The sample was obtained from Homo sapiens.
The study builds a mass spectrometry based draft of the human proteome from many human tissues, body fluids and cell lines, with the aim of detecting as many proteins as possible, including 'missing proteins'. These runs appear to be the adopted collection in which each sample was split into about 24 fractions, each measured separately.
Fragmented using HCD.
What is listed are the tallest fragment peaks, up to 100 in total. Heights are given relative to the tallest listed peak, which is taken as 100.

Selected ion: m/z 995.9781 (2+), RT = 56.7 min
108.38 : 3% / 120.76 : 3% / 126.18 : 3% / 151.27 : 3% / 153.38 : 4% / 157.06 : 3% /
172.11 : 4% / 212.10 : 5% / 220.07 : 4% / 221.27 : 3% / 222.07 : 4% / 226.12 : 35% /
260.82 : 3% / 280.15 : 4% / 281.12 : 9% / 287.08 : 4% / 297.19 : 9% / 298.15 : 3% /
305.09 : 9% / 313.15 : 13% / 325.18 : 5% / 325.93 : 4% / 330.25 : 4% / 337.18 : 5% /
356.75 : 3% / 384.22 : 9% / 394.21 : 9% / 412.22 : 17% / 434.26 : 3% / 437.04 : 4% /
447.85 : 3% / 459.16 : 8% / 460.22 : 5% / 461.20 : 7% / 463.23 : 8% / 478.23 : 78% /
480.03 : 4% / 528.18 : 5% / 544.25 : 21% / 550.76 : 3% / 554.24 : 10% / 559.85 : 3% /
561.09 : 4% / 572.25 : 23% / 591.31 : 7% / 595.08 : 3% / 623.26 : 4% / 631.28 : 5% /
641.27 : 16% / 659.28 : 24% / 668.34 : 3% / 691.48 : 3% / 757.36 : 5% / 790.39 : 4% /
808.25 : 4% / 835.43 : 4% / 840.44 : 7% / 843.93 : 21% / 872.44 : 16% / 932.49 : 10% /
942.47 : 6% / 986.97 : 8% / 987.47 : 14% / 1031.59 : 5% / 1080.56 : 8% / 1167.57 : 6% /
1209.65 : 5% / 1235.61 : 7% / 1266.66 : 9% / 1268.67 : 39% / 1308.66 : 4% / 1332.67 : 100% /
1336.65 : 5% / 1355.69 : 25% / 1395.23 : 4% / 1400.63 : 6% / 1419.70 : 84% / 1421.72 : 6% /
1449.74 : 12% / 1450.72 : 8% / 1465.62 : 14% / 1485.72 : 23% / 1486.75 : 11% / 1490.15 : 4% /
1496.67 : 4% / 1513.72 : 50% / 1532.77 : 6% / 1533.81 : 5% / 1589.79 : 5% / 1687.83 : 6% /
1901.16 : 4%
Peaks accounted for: y4 = 478.23, y5 +L = 591.31, y8 +RAN = 932.49, y11 +GM(ox)V = 1235.61, y12 +P = 1332.67, y13 +S = 1419.70, y14 +L = 1532.77, y15 +G = 1589.79, y16^2+ +P = 843.93, y17^2+ +G = 872.44, b3 +C(cam)SG = 305.09, b5 +PG = 459.16, b6 +L = 572.25, b7 +S = 659.28, b14 = 1400.63, b15 +L = 1513.72, b15^2+ = 757.36, y4-18 = 460.22, y4-17 = 461.20, y12-64 = 1268.67, y13-64 = 1355.69, y16-17^2+ = 835.43, y17-64^2+ = 840.44, b3-18 = 287.08, b6-18 = 554.24, b7-18 = 641.27, b15-17 = 1496.67, a2 = 220.07, a6 = 544.25, a7 = 631.28, a15 = 1485.72, precursor-18^2+ = 986.97, precursor-17^2+ = 987.47, int(GPG) = 212.10, int(PQ) = 226.12, int(PQS) = 313.15, int(NLP) = 325.18
Proposed peptide: C(cam)SGPGLSPGM(ox)VRANLPQSF
Probability correct: 99%
Formula: C84H135N25O27S2 | Share of listed intensity explained: 71% | Bond coverage: 10 of 18 | Source protein: Filamin-A (FLNA, P21333) | Location: 1453-1471 | Protein's organism: Homo sapiens | Measured neutral mass: 1989.942 Da